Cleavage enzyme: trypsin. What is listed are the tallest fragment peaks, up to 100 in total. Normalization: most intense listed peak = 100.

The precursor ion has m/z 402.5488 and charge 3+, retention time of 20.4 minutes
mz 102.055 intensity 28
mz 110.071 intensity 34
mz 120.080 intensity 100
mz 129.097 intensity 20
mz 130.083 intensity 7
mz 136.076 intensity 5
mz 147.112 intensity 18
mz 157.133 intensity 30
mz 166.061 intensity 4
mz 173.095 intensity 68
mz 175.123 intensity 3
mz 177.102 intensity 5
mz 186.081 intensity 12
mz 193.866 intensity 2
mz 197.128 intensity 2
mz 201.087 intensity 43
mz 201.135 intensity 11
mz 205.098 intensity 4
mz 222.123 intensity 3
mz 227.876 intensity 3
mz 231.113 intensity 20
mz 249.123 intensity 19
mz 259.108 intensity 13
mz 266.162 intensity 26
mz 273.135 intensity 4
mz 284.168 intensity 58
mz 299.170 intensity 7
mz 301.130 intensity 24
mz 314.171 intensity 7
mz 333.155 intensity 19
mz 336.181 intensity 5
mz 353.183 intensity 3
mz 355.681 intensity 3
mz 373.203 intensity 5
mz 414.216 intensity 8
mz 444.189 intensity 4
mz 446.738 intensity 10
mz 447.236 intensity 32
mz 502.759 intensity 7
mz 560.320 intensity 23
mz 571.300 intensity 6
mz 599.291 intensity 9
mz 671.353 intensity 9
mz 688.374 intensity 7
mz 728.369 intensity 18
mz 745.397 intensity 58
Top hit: IAEFGQLYHK [0.99]
Mods: none; Formula: C57H84N14O15; Calculated monoisotopic mass: 1204.6241 Da; Mass error: +0.4 ppm; Precursor neutral mass: 1204.625 Da; Stretches of unproven order: I1-E3
What each peak is:
ion	m/z
E immonium	102.055
H immonium	110.071
F immonium	120.080
Y immonium	136.076
y1	147.112
a2	157.133
int. FG-CO	177.102
int. AE	201.087
int. FG	205.098
y2-H2O	266.162
int. YH-CO	273.135
y2	284.168
int. GQL	299.170
int. YH	301.130
b3	314.171
int. FGQ	333.155
y5-NH3++	336.181
y6++	373.203
int. LYH	414.216
y7++	446.738
y3	447.236
y4	560.320
y5-NH3	671.353
y5	688.374
y6-NH3	728.369
y6	745.397